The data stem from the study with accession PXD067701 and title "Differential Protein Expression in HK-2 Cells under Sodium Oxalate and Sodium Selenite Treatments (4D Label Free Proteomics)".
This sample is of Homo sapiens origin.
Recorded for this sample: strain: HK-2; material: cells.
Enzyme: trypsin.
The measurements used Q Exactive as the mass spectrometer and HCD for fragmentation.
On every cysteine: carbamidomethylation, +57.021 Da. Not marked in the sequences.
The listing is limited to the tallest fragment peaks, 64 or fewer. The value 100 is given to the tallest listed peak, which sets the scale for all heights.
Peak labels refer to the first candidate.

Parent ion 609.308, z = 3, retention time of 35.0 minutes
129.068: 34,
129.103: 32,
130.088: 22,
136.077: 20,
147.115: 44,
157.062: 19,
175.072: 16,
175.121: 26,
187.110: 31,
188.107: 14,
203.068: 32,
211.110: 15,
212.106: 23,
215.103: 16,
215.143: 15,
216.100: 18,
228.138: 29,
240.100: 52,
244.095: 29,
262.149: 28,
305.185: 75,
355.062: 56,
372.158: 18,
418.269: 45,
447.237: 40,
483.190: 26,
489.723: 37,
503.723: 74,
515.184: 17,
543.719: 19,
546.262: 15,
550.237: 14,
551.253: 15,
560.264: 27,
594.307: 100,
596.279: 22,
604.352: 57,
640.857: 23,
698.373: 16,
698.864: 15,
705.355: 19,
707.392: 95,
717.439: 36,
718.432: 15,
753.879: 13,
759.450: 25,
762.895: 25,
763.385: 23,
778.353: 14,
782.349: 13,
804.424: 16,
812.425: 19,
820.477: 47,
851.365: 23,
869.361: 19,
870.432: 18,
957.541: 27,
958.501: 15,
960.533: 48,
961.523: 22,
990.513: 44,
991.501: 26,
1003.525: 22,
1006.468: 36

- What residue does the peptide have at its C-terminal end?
  Arginine [R].

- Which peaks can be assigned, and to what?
  y1 +R 175.121
y4 +SAN 447.237
y5 +F 594.307
y6 +L 707.392
y7 +L 820.477
y8 +H 957.541
y11^2+ +HSV 640.857
y12^2+ +D 698.373
y13^2+ +E 762.895
y14^2+ +V 812.425
b2 +SD 203.068
b9^2+ 503.723
b10^2+ +L 560.264
y13-H2O^2+ 753.879
b8-H2O 851.365
b10-H2O^2+ 551.253
a2 175.072

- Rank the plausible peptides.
  SDVEDHSVHLLFSANR
P(correct): 99%

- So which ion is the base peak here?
  m/z 594.307 represents y5, namely the last 5 residues (FSANR), charge 1+.

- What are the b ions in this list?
  b2, b9 and b10.